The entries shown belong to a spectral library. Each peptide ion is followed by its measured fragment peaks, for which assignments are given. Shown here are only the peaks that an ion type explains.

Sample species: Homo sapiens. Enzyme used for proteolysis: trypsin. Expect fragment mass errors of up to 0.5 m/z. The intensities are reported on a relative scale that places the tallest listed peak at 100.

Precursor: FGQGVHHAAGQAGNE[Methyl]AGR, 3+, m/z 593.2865
303.17	5	y(3)
362.17	24	a(4)
446.09	5	y(4)
542.32	4	y(5)-H2O
576.76	4	y(12)++
599.25	5	y(6)-H2O
617.23	3	y(6)
626.24	24	b(6)
688.28	4	y(7)
723.33	100	y(15)++
Assignment confidence: high, 85%